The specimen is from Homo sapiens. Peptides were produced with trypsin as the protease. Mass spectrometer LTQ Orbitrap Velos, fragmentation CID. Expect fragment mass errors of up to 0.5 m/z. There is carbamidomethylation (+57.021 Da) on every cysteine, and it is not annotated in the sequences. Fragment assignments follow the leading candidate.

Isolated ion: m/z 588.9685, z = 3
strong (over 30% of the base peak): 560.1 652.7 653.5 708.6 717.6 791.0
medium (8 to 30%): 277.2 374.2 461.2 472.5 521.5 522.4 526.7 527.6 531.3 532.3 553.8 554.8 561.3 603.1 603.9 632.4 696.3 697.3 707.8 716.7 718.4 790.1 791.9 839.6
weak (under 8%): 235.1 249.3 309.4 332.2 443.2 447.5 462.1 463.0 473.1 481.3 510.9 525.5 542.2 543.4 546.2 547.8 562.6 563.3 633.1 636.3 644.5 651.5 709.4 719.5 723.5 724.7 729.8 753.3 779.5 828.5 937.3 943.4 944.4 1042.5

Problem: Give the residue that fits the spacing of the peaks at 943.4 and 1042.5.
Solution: A residue mass of 99.1, that of valine (V), matches the observed gap of 99.1.

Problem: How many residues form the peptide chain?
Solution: 16 residues in total.

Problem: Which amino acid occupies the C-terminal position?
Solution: It is lysine (K).

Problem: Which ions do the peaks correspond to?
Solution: 481.3 = y5+; 696.3 = y7+; 828.5 = y8+; 277.2 = y8+++; 943.4 = y9+; 472.5 = y9++; 1042.5 = y10+; 603.1 = y11++; 652.7 = y12++; 717.6 = y13++; 791.0 = y14++; 527.6 = y14+++; 839.6 = y15++; 332.2 = b3+; 461.2 = b4+; 937.3 = b8+; 708.6 = y13-H2O++; 443.2 = b4-H2O+; 542.2 = b5-H2O+; 526.7 = b9-NH3++ or b9-H2O++; 560.1 = y15+++ or b5+; 697.3 = y7+ isotope

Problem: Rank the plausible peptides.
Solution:
1. SPFEVYVDK(+4.03)SQGDASK(+4.03) (prob. 0.99)

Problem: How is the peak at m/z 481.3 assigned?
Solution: You are looking at y5+ at m/z 481.3, which corresponds to the last 5 residues (GDASK), charge 1+.